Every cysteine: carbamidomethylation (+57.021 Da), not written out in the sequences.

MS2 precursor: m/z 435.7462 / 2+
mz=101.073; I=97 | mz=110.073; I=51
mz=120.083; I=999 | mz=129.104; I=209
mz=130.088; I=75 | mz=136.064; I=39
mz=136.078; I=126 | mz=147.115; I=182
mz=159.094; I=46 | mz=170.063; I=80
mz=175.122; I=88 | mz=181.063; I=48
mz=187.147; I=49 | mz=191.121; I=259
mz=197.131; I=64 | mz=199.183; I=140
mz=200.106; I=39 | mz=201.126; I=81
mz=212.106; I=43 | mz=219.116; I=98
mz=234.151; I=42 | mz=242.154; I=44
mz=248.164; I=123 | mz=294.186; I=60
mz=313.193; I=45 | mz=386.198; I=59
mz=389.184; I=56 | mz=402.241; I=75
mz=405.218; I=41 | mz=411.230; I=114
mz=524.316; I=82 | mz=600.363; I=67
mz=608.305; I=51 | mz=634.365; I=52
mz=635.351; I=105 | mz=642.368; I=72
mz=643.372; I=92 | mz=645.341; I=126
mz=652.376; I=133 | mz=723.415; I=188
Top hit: FAQLYTK (prob. 0.99)
PTMs: none; Error: +15.1 ppm; Share of listed intensity explained: 68%; Bonds covered: 6 of 6; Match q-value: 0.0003
Annotated peaks: 101.073 [immonium Q]; 120.083 [immonium F]; 129.104 [y1-H2O]; 130.088 [y1-NH3]; 136.078 [immonium Y]; 147.115 [y1]; 191.121 [a2]; 200.106 [AQ internal]; 219.116 [b2]; 242.154 [QL internal]; 248.164 [y2]; 313.193 [AQL internal]; 405.218 [QLY internal]; 411.230 [y3]; 524.316 [y4]; 634.365 [y5-H2O]; 635.351 [y5-NH3]; 652.376 [y5]; 723.415 [y6]

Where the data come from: Digestion protease: trypsin. MS instrument: Q Exactive HF-X | fragmentation: HCD.